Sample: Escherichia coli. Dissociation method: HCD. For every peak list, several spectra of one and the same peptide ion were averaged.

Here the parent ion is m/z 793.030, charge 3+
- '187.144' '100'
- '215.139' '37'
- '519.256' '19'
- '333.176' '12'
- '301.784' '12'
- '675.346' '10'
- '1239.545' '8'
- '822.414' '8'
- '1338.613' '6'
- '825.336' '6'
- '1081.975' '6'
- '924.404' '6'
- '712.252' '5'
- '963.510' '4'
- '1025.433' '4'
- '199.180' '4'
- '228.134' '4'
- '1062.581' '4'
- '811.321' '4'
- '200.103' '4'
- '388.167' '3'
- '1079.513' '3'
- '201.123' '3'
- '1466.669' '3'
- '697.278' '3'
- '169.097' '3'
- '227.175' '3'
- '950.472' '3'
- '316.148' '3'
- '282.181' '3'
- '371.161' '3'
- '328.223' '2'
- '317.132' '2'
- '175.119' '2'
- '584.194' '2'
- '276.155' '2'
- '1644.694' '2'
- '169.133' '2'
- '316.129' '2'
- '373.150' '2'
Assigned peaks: 276.155 y2, 333.176 y3, 519.256 y4, 675.346 y6, 822.414 y7, 950.472 y8, 1079.513 y9, 1239.545 y10, 1338.613 y11, 1466.669 y12, 924.404 y15^2, 1025.433 y17^2, 1081.975 y18^2, 215.139 b2, 328.223 b3, 316.148 y3-NH3, 187.144 a2, 199.180 internal-LL-CO, 201.123 internal-LS, 227.175 internal-LL, 228.134 internal-QV, 373.150 internal-WGE, 388.167 internal-QVC[Carbamidomethyl]
Likeliest peptide: TLLSDEDHQVC[Carbamidomethyl]EQFGVWGEK (prob. 99%)
Modified residues: carbamidomethylation on C11
Elemental formula: C103H153N27O36S
Calculated monoisotopic mass: 2376.0692 Da
Matched intensity: 80%
Bonds covered: 13 of 19
From protein: Peroxiredoxin Bcp (bcp, P0AE52)
Organism: Escherichia coli